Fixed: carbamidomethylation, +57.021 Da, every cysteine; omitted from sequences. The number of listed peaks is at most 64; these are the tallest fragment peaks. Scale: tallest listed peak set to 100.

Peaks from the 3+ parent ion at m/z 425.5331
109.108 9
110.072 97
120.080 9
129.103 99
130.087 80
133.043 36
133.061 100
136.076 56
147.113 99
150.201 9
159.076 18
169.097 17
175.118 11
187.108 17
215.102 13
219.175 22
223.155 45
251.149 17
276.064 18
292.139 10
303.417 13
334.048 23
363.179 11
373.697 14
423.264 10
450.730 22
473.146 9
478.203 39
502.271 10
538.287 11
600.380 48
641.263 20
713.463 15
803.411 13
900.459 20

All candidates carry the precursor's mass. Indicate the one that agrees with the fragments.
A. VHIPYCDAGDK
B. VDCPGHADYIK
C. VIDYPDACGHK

Answer B: VDCPGHADYIK. Looking at matched b and y ions, we get 1 for A, 8 for B and 1 for C.

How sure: very high
Explained peaks: {"110.07": "H immonium", "129.10": "y1-H2O", "130.09": "y1-NH3", "133.04": "C(cam) immonium", "136.08": "Y immonium", "147.11": "y1", "187.11": "a2", "215.10": "b2", "276.06": "internal-DC", "292.14": "internal-PGH", "363.18": "internal-PGHA", "373.70": "y6 2+", "423.26": "y3", "450.73": "y8 2+", "478.20": "internal-PGHAD", "538.29": "y4", "641.26": "internal-PGHADY", "803.41": "y7", "900.46": "y8"}